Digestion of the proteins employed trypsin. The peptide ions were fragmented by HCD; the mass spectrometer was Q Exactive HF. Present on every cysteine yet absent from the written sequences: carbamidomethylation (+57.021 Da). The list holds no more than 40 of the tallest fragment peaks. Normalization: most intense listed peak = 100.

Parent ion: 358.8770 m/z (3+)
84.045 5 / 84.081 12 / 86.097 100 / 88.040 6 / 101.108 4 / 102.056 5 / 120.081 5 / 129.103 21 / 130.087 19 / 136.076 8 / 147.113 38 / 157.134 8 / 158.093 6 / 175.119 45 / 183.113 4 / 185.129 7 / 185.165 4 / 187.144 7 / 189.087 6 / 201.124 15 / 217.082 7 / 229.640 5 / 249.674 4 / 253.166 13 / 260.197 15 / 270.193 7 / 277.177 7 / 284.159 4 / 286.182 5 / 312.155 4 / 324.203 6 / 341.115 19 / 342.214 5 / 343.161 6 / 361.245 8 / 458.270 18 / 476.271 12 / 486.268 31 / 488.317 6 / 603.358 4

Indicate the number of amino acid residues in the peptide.
Its length is 9 residues.

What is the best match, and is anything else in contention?
LRSELDTLK
Probability: 99%

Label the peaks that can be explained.
84.045 → immonium E-H2O
84.081 → immonium K-NH3
86.097 → immonium L/I
88.040 → immonium D
101.108 → immonium K
102.056 → immonium E
129.103 → y1-H2O+
130.087 → y1-NH3+
147.113 → y1+
189.087 → int(SE-CO)
217.082 → int(SE)
253.166 → b2-NH3+
260.197 → y2+
270.193 → b2+
361.245 → y3+
458.270 → a4+
476.271 → y4+
486.268 → b4+